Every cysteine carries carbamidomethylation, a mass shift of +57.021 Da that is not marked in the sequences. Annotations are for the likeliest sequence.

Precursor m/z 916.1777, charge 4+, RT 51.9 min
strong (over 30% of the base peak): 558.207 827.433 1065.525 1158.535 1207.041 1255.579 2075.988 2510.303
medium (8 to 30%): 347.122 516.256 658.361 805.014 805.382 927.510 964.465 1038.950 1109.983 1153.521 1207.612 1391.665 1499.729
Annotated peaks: 805.382 is y14-H2O 2+ | 964.465 is y8 | 1038.950 is y18 2+ | 1065.525 is y9 | 1109.983 is y20 2+ | 1158.535 is y21 2+ | 1207.041 is y22 2+ | 1255.579 is y23 2+ | 1499.729 is y13
Top hit: FTISTLMGGDEPPPAACDSSQPSHLTHGSTLYMR (prob. 0.60); else something else (prob. 0.40)
Neutral mass: 3660.682 Da

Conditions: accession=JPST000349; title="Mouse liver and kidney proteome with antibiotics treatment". Sample source (organism): Mus musculus. Experimental condition: material: kidney. The digest was prepared with trypsin. What were the spectra measured on? TripleTOF 5600.